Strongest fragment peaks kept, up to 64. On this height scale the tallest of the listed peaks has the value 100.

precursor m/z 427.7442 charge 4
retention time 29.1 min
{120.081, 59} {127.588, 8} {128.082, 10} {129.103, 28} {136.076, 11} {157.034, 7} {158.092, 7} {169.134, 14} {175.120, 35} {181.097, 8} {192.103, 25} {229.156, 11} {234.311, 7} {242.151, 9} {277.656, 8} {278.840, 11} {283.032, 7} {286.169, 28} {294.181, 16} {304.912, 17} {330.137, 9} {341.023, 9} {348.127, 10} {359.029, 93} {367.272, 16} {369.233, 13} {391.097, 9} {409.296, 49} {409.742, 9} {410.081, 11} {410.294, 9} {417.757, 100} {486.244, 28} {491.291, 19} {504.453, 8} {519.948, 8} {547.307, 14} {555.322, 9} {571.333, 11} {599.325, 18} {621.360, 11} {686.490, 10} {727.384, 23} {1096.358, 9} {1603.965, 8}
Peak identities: y1 = 175.120 | y6++ = 369.233 | y7++ = 417.757 | y7+++ = 278.840 | y8++ = 491.291 | y9++ = 555.322 | b5 = 486.244 | b6 = 599.325 | b7 = 727.384 | y1-NH3 = 158.092 | y5-NH3 = 621.360 | a6 = 571.333 | int. AGL = 242.151 | immonium F = 120.081
Assignment: SNRAGLQFPVGRIHR
Confidence: highly likely, 90%
Mods: none | Chemical formula: C74H122N28O19 | Mass error: +2.1 ppm | Backbone bonds with an ion: 6 of 14 | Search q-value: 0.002 | Neutral mass: 1706.948 Da

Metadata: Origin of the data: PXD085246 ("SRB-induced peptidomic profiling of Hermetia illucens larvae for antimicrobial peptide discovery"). The sample analysed here came from Hermetia illucens. Recorded for this sample: material: whole larvae; time: fifth-instar larvae, 24 h after challenge; treatment: untreated control; extract: 8 M urea lysate, ultrafiltration filtrate (peptides). Measurement was carried out with no protease digestion. Acquired on Q Exactive HF-X with HCD.